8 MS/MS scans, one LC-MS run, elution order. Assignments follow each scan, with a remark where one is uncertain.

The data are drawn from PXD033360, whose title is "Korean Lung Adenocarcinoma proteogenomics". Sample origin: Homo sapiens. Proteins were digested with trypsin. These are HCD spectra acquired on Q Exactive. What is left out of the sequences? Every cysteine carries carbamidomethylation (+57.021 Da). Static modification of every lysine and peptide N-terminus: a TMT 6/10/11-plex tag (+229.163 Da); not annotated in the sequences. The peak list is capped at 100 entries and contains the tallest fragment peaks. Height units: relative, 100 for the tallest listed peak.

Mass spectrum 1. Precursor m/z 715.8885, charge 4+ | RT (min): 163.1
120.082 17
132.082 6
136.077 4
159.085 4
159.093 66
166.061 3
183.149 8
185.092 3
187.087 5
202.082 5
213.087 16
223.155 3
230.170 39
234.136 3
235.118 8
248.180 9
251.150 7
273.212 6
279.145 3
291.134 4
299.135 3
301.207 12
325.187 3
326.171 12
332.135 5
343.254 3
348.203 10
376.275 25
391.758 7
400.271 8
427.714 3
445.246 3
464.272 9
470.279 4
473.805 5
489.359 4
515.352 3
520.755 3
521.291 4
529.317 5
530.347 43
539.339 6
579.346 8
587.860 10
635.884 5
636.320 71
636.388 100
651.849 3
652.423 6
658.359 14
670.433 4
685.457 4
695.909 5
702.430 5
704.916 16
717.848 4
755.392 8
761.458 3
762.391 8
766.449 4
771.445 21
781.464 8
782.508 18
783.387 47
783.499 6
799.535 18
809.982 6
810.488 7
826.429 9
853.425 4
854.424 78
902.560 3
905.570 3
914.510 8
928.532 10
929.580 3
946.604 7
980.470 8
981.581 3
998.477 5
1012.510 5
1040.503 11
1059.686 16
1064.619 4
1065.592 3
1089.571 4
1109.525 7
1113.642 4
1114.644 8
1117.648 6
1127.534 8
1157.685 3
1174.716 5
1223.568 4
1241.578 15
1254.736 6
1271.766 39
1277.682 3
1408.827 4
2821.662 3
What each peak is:
y1: 376.28
y5: 799.54
y5++: 400.27
y6: 946.60
y6++: 473.81
y7: 1059.69
y7++: 530.35
y8: 1174.72
y8++: 587.86
y9: 1271.77
y9++: 636.39
y10: 1408.83
y10++: 704.92
y10+++: 470.28
y11++: 761.46
y12++: 809.98
b1: 301.21
b2: 464.27
b3: 521.29
b4: 636.32
b5: 783.39
b6: 854.42
b7: 1040.50
b8: 1127.53
b9: 1241.58
y2-NH3: 515.35
y4-NH3: 685.46
y5-NH3: 782.51
y5-NH3++: 391.76
y6-NH3: 929.58
y8-NH3: 1157.69
y8-NH3++: 579.35
y9-NH3: 1254.74
y10-H2O++: 695.91
b8-H2O: 1109.53
b9-H2O: 1223.57
a1: 273.21
a5: 755.39
a6: 826.43
a7: 1012.51
internal PD-CO: 185.09
internal SN: 202.08
internal PD: 213.09
internal LH-CO: 223.16
internal HP: 235.12
internal LH: 251.15
internal SNP: 299.14
internal NPL: 325.19
internal PDI: 326.17
internal PLH: 348.20
imm(F): 120.08
imm(Y): 136.08
imm(W): 159.09
cleaved tag: 230.17
y12++ iso1: 810.49
Match: AYGDFAWSNPLHPDIFPGLRK at M+1 (confidence 99%)

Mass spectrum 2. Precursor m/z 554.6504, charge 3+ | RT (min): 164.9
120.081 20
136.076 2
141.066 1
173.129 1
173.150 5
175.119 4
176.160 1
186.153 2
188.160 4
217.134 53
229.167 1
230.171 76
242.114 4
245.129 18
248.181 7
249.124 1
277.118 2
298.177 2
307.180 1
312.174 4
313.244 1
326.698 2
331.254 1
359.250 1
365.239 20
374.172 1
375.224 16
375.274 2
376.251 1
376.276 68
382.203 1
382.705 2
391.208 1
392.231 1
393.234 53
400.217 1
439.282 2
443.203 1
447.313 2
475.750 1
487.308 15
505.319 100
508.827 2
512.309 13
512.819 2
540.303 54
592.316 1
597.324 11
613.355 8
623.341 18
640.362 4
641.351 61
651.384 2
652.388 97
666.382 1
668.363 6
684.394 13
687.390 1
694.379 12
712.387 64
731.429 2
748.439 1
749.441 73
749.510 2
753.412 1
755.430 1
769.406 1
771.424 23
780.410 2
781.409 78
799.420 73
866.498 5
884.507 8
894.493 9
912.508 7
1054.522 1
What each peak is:
y1: 376.28
y2: 505.32
y3: 652.39
y3++: 326.70
y4: 749.44
y4++: 375.22
b1: 393.23
b2: 540.30
b3: 641.35
b4: 712.39
b5: 799.42
b6: 912.51
y1-NH3: 359.25
y2-H2O: 487.31
y4-H2O: 731.43
b3-H2O: 623.34
b4-H2O: 694.38
b5-H2O: 781.41
b6-H2O: 894.49
a1: 365.24
a2: 512.31
a3: 613.36
a4: 684.39
a5: 771.42
a6: 884.51
internal PF-CO: 217.13
internal PF: 245.13
internal FT: 249.12
internal FE: 277.12
internal SLP: 298.18
internal PFE: 374.17
imm(F): 120.08
imm(Y): 136.08
cleaved tag: 230.17
Match: YFTASLPFEK at M+1 (confidence 99%)

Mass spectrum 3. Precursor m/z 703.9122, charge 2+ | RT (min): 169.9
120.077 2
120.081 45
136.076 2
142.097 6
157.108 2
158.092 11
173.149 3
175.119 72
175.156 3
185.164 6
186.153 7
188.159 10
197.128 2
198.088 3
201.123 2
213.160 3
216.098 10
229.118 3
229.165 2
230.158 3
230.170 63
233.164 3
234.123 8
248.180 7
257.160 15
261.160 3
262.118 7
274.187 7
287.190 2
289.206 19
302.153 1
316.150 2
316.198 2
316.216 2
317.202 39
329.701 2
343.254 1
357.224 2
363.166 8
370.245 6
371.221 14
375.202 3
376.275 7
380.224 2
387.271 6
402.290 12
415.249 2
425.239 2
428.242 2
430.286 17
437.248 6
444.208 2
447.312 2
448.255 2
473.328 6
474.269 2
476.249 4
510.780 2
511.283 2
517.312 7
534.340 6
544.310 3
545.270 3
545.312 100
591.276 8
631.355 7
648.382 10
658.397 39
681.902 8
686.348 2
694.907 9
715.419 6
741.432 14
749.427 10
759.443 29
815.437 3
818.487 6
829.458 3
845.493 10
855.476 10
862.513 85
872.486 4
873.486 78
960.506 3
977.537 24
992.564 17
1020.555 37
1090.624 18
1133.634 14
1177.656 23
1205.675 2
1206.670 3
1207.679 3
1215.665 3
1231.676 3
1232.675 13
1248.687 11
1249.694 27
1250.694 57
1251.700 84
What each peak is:
y1: 175.12
y2: 274.19
y3: 387.27
y4: 534.34
y5: 648.38
y6: 749.43
y7: 862.51
y8: 977.54
y9: 1090.62
b1: 317.20
b2: 430.29
b3: 545.31
b4: 658.40
b5: 759.44
b6: 873.49
b7: 1020.56
b8: 1133.63
y1-H2O: 157.11
y1-NH3: 158.09
y2-NH3: 257.16
y3-NH3: 370.25
y5-NH3: 631.36
y7-NH3: 845.49
y8-NH3: 960.51
b5-H2O: 741.43
b6-H2O: 855.48
a1: 289.21
a2: 402.29
a3: 517.31
a7: 992.56
parent-H2O++: 694.91
internal LV-CO: 185.16
internal TN-H2O: 198.09
internal ID-CO: 201.12
internal LV: 213.16
internal TN: 216.10
internal ID: 229.12
internal FL-CO: 233.16
internal NF-CO: 234.12
internal FL: 261.16
internal NF: 262.12
internal TNF: 363.17
internal NFL: 375.20
internal DLTN: 444.21
internal NFLV: 474.27
internal LTNF: 476.25
imm(F): 120.08
cleaved tag: 230.17
Match: SIDLTNFLVR (confidence 99%)

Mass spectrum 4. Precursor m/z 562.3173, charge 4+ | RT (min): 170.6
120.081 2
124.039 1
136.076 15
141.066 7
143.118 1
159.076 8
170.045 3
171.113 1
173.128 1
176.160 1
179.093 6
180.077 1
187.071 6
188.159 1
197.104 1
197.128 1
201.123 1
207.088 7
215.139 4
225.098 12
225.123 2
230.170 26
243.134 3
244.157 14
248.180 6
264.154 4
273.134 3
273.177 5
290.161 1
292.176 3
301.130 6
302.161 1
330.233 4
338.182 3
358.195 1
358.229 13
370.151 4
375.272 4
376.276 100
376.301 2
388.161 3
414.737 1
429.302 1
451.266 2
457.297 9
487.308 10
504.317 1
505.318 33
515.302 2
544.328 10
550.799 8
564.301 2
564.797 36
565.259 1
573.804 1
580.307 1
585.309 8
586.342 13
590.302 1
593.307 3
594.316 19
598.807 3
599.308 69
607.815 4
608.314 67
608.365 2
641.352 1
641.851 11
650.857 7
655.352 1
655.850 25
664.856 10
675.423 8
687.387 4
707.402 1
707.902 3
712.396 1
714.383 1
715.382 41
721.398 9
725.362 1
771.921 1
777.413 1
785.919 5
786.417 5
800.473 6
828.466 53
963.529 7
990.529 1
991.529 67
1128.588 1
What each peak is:
y1: 376.28
y2: 505.32
y4: 675.42
b1: 358.23
b2: 457.30
b3: 586.34
b4: 715.38
b5: 828.47
b6: 991.53
b7: 1128.59
b7++: 564.80
b8++: 608.31
b9++: 664.86
b10++: 721.40
b11++: 785.92
y2-H2O: 487.31
y2-H2O++: 244.16
y3-H2O: 544.33
b8-H2O++: 599.31
b9-H2O++: 655.85
b10-H2O++: 712.40
b11-NH3++: 777.41
a1: 330.23
a2: 429.30
a4: 687.39
a5: 800.47
a6: 963.53
internal LG-CO: 143.12
internal GE-CO: 159.08
internal LG: 171.11
internal SL-CO: 173.13
internal GE: 187.07
internal HS-CO: 197.10
internal SL: 201.12
internal HS-H2O: 207.09
internal EL-CO: 215.14
internal HS: 225.10
internal EL-H2O: 225.12
internal EL: 243.13
internal YH-CO: 273.13
internal YH: 301.13
internal HSL: 338.18
internal YHS-H2O: 370.15
internal YHS: 388.16
internal HSLL: 451.27
imm(Y): 136.08
cleaved tag: 230.17
b11++ iso1: 786.42
Match: QVEELYHSLLELGEK at M+1 (confidence 99%)

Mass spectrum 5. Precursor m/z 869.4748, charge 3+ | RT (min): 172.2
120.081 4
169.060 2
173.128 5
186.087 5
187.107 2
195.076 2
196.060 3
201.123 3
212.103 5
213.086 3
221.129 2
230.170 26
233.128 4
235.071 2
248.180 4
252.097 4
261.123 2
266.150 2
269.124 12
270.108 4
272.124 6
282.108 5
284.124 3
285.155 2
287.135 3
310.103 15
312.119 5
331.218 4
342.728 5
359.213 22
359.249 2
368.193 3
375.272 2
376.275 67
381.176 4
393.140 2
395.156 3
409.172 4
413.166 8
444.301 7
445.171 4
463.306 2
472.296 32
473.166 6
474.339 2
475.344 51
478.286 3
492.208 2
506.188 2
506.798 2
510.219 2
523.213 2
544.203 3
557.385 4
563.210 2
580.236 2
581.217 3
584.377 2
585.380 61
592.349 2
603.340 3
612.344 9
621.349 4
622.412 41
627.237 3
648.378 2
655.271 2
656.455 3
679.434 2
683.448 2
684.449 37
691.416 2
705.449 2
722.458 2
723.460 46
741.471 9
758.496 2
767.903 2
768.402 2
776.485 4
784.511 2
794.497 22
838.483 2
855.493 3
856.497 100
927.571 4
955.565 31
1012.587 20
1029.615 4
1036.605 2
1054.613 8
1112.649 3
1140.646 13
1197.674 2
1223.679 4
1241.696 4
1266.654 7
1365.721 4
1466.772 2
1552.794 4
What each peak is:
y1: 376.28
y2: 475.34
y3: 622.41
y4: 723.46
y5: 794.50
y7: 1054.61
y9: 1266.65
y10: 1365.72
y11: 1466.77
b1: 359.21
b2: 472.30
b3: 585.38
b4: 684.45
b5: 741.47
b6: 856.50
b7: 955.57
b8: 1012.59
b9: 1140.65
b10: 1241.70
b13: 1552.79
y1-NH3: 359.25
y4-H2O: 705.45
y5-H2O: 776.49
y7-H2O: 1036.61
b6-H2O: 838.48
b10-H2O: 1223.68
a1: 331.22
a2: 444.30
a3: 557.39
a4: 656.46
a7: 927.57
a9: 1112.65
internal TV-CO: 173.13
internal GQ: 186.09
internal TV: 201.12
internal DP: 213.09
internal PY-CO: 233.13
internal PY: 261.12
internal GQT-H2O: 269.12
internal VGD: 272.12
internal VGQ: 285.16
internal GQT: 287.14
internal D(-18.01)DP: 310.10
internal VD(-18.01)D: 312.12
internal VD(-18.01)DP: 409.17
internal TVD(-18.01)D: 413.17
internal D(-18.01)DPY: 473.17
imm(F): 120.08
cleaved tag: 230.17
Match: EILVGDVGQTVD(-18.01)DPYATFVK (confidence 45%); alternatively EILVGDVGQTVDD(-18.01)PYATFVK (confidence 45%)

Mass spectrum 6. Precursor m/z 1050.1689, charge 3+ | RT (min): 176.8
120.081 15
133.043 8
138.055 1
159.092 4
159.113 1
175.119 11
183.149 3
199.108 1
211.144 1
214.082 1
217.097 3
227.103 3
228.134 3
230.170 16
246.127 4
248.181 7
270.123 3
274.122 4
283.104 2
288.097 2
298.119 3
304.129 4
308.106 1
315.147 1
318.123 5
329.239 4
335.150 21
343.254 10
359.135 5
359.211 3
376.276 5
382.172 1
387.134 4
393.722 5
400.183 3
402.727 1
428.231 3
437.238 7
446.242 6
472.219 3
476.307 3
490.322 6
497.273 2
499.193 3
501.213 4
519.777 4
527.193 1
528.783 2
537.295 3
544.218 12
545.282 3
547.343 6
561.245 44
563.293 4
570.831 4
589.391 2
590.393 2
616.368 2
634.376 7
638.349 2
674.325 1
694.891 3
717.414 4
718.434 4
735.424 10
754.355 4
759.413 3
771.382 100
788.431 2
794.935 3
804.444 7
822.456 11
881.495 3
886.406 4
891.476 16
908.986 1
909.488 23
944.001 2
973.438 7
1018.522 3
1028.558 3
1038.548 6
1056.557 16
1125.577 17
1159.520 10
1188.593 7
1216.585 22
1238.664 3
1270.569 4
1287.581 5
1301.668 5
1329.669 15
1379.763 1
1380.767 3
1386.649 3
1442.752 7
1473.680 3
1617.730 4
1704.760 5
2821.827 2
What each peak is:
y1: 175.12
y2: 335.15
y4: 561.25
y5: 674.33
y6: 771.38
y7: 886.41
y8: 973.44
y9: 1159.52
y10: 1287.58
y11: 1386.65
y12: 1473.68
y14: 1617.73
y15: 1704.76
b1: 343.25
b2: 490.32
b3: 547.34
b4: 634.38
b5: 735.42
b6: 822.46
b7: 909.49
b8: 1056.56
b9: 1216.59
b10: 1329.67
b11: 1442.75
y2-NH3: 318.12
y4-NH3: 544.22
y6-NH3: 754.36
b4-H2O: 616.37
b5-H2O: 717.41
b6-H2O: 804.44
b7-H2O: 891.48
b8-H2O: 1038.55
a7: 881.50
a8: 1028.56
a9: 1188.59
a10: 1301.67
internal PL-CO: 183.15
internal PE-CO: 199.11
internal PL: 211.14
internal PE: 227.10
internal VQ: 228.13
internal CL-CO: 246.13
internal CL: 274.12
internal FC: 308.11
internal QW: 315.15
internal PEC: 387.13
internal PLPE: 437.24
imm(F): 120.08
imm(C(cam)): 133.04
imm(W): 159.09
cleaved tag: 230.17
Match: LFGSTSSFCLISGSSVQWSDPLPECR at M+2 (confidence 90%)

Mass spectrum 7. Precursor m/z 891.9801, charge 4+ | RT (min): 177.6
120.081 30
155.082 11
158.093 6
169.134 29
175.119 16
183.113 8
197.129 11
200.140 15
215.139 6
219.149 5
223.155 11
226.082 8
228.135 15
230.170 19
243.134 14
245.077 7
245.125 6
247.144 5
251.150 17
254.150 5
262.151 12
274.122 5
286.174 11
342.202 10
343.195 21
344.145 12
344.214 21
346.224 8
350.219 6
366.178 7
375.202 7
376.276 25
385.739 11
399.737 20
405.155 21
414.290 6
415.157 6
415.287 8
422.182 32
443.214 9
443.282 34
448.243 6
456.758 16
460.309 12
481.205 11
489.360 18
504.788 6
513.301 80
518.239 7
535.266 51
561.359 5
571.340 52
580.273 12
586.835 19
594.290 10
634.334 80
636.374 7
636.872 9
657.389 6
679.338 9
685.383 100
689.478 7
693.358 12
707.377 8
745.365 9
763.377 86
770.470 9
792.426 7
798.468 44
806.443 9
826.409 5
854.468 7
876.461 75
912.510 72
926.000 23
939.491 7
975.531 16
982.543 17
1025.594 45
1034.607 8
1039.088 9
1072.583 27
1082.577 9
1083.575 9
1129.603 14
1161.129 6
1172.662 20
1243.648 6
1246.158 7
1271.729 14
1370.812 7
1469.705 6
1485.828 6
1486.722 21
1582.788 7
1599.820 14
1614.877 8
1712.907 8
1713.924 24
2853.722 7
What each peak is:
y1: 175.12
y2: 262.15
y3: 422.18
y4: 535.27
y5: 634.33
y6: 763.38
y7: 876.46
y8: 975.53
y9: 1072.58
y10: 1129.60
y11: 1243.65
y14: 1486.72
y15: 1599.82
y16: 1712.91
y19+++: 693.36
b1: 344.21
b2: 443.28
b3: 571.34
b4: 685.38
b5: 798.47
b6: 912.51
b7: 1025.59
b8: 1172.66
b9: 1271.73
b10: 1370.81
b11: 1485.83
b12: 1614.88
b13: 1713.92
b14++: 926.00
b15++: 982.54
b16++: 1039.09
b21++: 1246.16
y1-NH3: 158.09
y2-NH3: 245.13
y3-NH3: 405.16
y4-NH3: 518.24
y6-H2O: 745.37
y14-NH3: 1469.71
y15-NH3: 1582.79
a2: 415.29
a4: 657.39
a5: 770.47
internal GP: 155.08
internal PV-CO: 169.13
internal PV: 197.13
internal VQ-CO: 200.14
internal LE-CO: 215.14
internal FV-CO: 219.15
internal HL-CO: 223.16
internal VQ: 228.14
internal LE: 243.13
internal DE: 245.08
internal FV: 247.14
internal HL: 251.15
internal GPV: 254.15
internal IC: 274.12
internal VLE: 342.20
internal VDE: 344.15
internal VHL: 350.22
internal EVH: 366.18
internal NLF: 375.20
internal VVDE: 443.21
internal DEVH: 481.21
imm(F): 120.08
cleaved tag: 230.17
Match: NVQNINLFVVDEVHLIGGENGPVLEVICSR at M+2 (confidence 99%)

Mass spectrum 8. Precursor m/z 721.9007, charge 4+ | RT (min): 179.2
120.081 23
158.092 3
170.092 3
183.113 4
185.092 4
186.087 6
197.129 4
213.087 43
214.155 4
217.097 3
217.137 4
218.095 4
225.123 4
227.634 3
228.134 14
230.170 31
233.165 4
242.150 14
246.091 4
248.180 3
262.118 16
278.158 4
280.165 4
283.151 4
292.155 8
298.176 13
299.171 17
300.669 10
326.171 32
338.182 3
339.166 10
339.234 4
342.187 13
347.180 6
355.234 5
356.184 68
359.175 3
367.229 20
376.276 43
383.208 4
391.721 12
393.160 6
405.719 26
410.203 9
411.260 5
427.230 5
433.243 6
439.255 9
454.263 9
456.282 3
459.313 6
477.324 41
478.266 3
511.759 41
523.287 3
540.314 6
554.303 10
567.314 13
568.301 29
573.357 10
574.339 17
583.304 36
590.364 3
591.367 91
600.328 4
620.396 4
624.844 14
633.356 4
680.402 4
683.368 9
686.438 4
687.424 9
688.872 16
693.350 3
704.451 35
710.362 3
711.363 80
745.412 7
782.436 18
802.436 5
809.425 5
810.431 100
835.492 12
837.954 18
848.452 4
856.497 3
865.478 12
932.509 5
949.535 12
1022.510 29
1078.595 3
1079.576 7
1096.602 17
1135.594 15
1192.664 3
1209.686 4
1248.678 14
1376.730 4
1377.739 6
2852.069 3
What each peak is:
y1: 376.28
y2: 477.32
y3: 591.37
y4: 704.45
y5: 835.49
y6: 949.54
y7: 1096.60
y8: 1209.69
b1: 367.23
b2: 454.26
b2++: 227.63
b3: 583.30
b3++: 292.16
b4: 711.36
b4++: 356.18
b5: 810.43
b5++: 405.72
b7: 1022.51
b7++: 511.76
b8: 1135.59
b8++: 568.30
b9: 1248.68
b9++: 624.84
b10: 1376.73
b10++: 688.87
b11++: 745.41
b12++: 802.44
b13++: 837.95
y2-H2O: 459.31
y3-H2O: 573.36
y3-NH3: 574.34
y4-H2O: 686.44
y4-NH3: 687.42
y6-NH3: 932.51
y7-H2O: 1078.60
y7-NH3: 1079.58
y8-NH3: 1192.66
y10-NH3: 1377.74
b3-H2O++: 283.15
b4-H2O: 693.35
b4-H2O++: 347.18
a1: 339.23
a4: 683.37
a5: 782.44
internal NA-CO: 158.09
internal PD-CO: 185.09
internal NA: 186.09
internal VP: 197.13
internal PD: 213.09
internal LQ-CO: 214.16
internal NM-CO: 218.10
internal QV: 228.13
internal LQ: 242.15
internal NM: 246.09
internal FN: 262.12
internal LNA: 299.17
internal PDI: 326.17
internal ILQ: 355.23
internal NML: 359.18
internal FNM: 393.16
internal QLNA: 427.23
internal PDIL: 439.26
internal PDILQ: 567.31
internal PDILQL: 680.40
imm(F): 120.08
cleaved tag: 230.17
Match: HSEQVPDILQLNAIFNMLNTK at M+1 (confidence 99%)